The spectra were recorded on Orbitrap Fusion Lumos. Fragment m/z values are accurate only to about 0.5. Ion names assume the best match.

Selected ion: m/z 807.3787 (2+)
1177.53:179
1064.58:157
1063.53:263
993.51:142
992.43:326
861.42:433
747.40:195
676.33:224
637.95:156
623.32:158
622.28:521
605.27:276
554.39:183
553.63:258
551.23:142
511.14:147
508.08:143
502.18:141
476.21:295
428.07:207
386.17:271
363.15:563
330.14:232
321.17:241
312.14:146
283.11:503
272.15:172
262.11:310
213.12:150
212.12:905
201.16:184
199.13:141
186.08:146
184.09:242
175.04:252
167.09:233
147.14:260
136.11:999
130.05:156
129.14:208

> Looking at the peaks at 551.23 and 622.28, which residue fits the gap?
A gap of 71.05 fits alanine (A), residue mass 71.04.

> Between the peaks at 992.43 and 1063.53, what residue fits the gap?
The gap amounts to 71.10; the matching residue is alanine (A) at residue mass 71.04.

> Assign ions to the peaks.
{"363.15": "y3", "622.28": "b6", "861.42": "y8", "992.43": "y9", "262.11": "y2", "476.21": "y4", "605.27": "y5 or b6-NH3", "1063.53": "y10", "147.14": "y1", "676.33": "y6", "129.14": "y1-H2O", "747.40": "y7", "1177.53": "y11", "623.32": "b6 M+1", "1064.58": "y10 M+1", "637.95": "y12++", "312.14": "a3", "551.23": "b5", "993.51": "y9 M+1", "199.13": "a2"}

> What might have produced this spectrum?
* (-17.03)-QDLPNAMNAAEITDK 0.99

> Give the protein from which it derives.
ADP-ribosylation factor 1 (Arf1, P84078), residues 128 to 142; it is shared, with other genes numbering 2.

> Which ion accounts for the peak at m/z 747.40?
m/z 747.40 is due to y7, that is, the last 7 residues (AAEITDK), charge 1+.

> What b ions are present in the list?
b5 and b6.

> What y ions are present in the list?
y1, y2, y3, y4, y6, y7, y8, y9, y10, y11 and y12.